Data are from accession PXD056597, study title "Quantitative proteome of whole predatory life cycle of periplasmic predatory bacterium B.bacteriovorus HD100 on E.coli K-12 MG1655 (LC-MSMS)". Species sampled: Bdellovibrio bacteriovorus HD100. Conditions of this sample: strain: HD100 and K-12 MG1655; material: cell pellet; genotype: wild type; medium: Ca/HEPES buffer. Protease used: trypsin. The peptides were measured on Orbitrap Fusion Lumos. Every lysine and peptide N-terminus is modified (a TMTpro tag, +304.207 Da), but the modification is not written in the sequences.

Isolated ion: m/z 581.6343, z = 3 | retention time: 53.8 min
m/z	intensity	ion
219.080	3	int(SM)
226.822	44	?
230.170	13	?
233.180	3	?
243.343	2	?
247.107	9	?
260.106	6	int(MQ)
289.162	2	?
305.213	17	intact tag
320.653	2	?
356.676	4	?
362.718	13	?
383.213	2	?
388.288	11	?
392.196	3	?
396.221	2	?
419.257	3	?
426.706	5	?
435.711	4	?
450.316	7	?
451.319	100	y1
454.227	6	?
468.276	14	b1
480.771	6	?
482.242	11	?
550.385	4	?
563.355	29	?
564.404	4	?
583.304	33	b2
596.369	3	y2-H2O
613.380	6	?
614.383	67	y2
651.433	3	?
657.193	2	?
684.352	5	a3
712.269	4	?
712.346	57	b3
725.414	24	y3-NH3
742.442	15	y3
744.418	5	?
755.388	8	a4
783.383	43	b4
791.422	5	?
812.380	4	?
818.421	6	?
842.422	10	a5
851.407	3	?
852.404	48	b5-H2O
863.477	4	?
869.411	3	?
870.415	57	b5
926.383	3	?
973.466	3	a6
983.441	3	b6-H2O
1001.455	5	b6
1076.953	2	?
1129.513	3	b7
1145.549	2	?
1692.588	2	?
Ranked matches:
1. YDEASMQYK, 0.99
Modifications: only the fixed ones; Theoretical neutral mass: 1741.8842 Da; Intensity explained: 68%; Cleavages seen: 8 of 8; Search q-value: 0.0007; Organism: Bdellovibrio bacteriovorus